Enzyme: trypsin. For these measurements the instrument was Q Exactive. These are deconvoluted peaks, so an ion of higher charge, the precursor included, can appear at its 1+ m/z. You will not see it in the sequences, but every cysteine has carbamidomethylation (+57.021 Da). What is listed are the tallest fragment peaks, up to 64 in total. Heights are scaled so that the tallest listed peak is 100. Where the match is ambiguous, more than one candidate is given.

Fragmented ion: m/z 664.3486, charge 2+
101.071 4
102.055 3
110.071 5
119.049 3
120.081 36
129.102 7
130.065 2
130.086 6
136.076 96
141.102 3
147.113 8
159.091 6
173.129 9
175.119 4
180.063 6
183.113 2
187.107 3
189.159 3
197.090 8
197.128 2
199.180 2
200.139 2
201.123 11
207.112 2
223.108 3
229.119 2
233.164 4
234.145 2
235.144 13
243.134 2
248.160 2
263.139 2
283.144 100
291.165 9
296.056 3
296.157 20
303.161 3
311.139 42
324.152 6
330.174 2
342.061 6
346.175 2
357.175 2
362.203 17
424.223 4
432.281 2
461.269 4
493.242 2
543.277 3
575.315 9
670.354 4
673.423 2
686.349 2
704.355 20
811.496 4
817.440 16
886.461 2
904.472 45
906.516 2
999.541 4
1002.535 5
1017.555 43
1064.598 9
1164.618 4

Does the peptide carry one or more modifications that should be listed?
No, none.

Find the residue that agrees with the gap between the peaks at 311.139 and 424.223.
The two peaks differ by 113.084; this matches leucine or isoleucine (L/I), residue mass 113.084.

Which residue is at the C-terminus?
Lysine, symbol K.

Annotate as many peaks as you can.
- imm E, 102.055
- imm F, 120.081
- y1-H2O+, 129.102
- y1-NH3+, 130.086
- imm Y, 136.076
- y1+, 147.113
- LS-CO internal, 173.129
- LS-H2O internal, 183.113
- LS internal, 201.123
- y2+, 234.145
- LE internal, 243.134
- a2+, 283.144
- y3+, 291.165
- b2+, 311.139
- LEN internal, 357.175
- y4+, 362.203
- b3+, 424.223
- y5+, 461.269
- b4-H2O+, 493.242
- y6+, 575.315
- y7-H2O+, 686.349
- y7+, 704.355
- y8+, 817.440
- y9-H2O+, 886.461
- y9+, 904.472
- y10-H2O+, 999.541
- y10+, 1017.555
- y11+, 1164.618

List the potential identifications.
YFLSLENVAGSK
Confidence: 99%
Other possibilities: none

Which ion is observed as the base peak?
The ion observed at m/z 283.144 is a2+. It represents the first 2 residues (YF), charge 1+, minus CO.

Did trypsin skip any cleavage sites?
Missed sites: 0.

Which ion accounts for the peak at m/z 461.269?
Ion: y5+. m/z: 461.269. Corresponds to the last 5 residues (VAGSK), charge 1+.

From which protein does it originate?
Titin isoform X1 (ttn.1, A0AC58GHJ4), residues 23060 to 23071.